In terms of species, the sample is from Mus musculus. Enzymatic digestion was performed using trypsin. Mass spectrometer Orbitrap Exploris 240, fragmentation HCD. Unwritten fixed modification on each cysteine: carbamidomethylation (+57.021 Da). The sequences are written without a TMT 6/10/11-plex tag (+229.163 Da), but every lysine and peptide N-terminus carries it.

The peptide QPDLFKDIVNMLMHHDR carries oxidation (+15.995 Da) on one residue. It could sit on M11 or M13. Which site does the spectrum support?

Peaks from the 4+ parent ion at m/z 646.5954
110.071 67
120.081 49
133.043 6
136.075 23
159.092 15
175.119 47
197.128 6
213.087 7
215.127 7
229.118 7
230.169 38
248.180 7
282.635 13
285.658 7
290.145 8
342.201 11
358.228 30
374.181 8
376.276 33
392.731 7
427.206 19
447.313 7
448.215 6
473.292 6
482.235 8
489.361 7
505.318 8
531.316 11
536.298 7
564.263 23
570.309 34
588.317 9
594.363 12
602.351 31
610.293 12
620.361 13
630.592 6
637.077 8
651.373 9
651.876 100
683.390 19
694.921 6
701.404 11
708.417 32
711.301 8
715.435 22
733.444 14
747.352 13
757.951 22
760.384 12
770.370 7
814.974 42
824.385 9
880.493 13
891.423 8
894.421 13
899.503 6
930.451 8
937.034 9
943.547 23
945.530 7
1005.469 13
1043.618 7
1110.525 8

The site that agrees with y6 at 824.385, b11^2+ at 880.493 and b12^2+ at 937.034 is M13 and not M11. With the modification at M13, the peptide reads QPDLFKDIVNMLM[Oxidation]HHDR.

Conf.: 99%
Peak assignments:
175.119  y1
290.145  y2
427.206  y3
564.263  y4
282.635  y4^2+
711.301  y5
824.385  y6
358.228  b1
570.309  b3
683.390  b4
594.363  b6^2+
651.876  b7^2+
708.417  b8^2+
757.951  b9^2+
814.974  b10^2+
880.493  b11^2+
937.034  b12^2+
760.384  y6-CH4SO
891.423  y7-CH4SO
1005.469  y8-CH4SO
630.592  precursor-CH4SO^4+
213.087  PD internal
229.118  DL internal
473.292  KD internal
620.361  FKD internal
733.444  DLFK internal
110.071  immonium H
120.081  immonium F
230.169  cleaved tag
Further peaks fit a co-eluting peptide: AMVALIDVFHQYSGR (3+, m/z 646.02): y4 482.235, b3 531.316, b4 602.351, y5 610.293, b5 715.435, y6 747.352, y7 894.421, b7 943.547